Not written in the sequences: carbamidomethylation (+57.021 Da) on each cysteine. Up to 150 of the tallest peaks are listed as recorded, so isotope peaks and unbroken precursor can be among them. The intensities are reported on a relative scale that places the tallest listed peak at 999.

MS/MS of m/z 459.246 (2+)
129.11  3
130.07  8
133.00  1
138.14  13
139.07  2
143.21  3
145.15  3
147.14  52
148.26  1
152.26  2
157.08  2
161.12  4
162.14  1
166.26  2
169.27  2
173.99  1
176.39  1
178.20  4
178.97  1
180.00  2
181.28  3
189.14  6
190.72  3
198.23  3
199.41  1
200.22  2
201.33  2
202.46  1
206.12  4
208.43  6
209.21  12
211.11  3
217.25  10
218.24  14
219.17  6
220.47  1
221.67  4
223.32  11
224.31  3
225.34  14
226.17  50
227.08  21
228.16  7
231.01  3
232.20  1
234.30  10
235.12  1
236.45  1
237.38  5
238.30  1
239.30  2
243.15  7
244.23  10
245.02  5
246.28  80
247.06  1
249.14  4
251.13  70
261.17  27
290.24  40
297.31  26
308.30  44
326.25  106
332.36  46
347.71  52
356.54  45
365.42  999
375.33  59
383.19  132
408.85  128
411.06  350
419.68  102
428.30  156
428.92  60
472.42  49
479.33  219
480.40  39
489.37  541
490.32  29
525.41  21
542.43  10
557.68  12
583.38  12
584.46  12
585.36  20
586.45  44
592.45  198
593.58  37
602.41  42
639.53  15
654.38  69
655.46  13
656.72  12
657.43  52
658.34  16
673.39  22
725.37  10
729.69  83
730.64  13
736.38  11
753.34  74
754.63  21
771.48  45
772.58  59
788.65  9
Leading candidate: TSHLFANK
Chance of being right: 0.99
PTMs: none; Elemental formula: C41H64N12O12; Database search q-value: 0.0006; From protein: Large ribosomal subunit protein bL35 (rpmI, P55874); Residues: 29-36; Organism: Bacillus subtilis; Neutral mass: 916.477 Da; Specificity: one end was not made by the enzyme; Residues whose order the peaks leave open: none
Peak assignments: 147.14 = y1, 261.17 = y2, 308.30 = b3-H2O, 326.25 = b3, 332.36 = y3, 365.42 = y6^2+, 408.85 = y7^2+, 479.33 = y4, 480.40 = y4 13C, 586.45 = b5, 592.45 = y5, 593.58 = y5 13C, 657.43 = b6, 658.34 = b6 13C, 729.69 = y6, 730.64 = y6 13C, 771.48 = b7

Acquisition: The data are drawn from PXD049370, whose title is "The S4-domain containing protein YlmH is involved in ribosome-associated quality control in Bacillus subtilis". The sample originates from Bacillus subtilis subsp. subtilis str. 168. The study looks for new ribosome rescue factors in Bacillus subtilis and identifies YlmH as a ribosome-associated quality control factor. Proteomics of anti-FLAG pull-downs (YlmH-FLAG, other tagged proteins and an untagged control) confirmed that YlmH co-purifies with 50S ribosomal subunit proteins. Conditions of this sample: strain: 168; material: cells; medium: LB; extract: anti-FLAG affinity pull-down, in-gel tryptic digest. Proteins were cut into peptides with trypsin. Acquired on Q Exactive Plus. The fragment scans are low resolution (about ±0.5 m/z).